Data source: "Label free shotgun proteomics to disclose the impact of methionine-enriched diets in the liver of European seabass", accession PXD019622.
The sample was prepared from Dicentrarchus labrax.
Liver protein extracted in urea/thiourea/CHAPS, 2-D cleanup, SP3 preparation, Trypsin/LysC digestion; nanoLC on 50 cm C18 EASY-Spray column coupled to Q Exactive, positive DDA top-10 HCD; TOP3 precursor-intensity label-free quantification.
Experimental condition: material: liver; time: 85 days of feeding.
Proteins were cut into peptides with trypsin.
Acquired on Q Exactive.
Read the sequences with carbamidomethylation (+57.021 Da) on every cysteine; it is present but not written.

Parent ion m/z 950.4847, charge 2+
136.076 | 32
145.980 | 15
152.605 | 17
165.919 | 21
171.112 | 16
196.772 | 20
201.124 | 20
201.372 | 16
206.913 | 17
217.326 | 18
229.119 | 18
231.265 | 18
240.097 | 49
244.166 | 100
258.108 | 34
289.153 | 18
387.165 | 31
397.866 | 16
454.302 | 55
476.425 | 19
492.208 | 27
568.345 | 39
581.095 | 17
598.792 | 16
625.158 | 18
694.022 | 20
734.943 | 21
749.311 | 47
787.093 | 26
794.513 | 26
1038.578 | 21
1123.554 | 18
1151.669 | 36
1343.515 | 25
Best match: [Acetyl]-AGSFSQELEDLLNPLPK (very high)
Mods: acetylation on the N-terminus; Elemental formula: C85H134N20O29; Monoisotopic mass: 1898.9626 Da; Precursor mass error: -4.1 ppm; Share of listed intensity explained: 56%; From protein: Protein AATF (A0A8C4E712); Taxon: Dicentrarchus labrax; Order taken from the database: A1-S3, F4-S5, Q6-E7, E9-D10, P14-L15, P16-K17
Fragment assignments: 201.124 = internal DL-CO; 229.119 = internal DL; 240.097 = b3-H2O+; 244.166 = y2+; 258.108 = b3+; 387.165 = b4-H2O+; 454.302 = y4+; 492.208 = b5+; 568.345 = y5+; 749.311 = b7+; 794.513 = y7+; 1038.578 = y9+; 1151.669 = y10+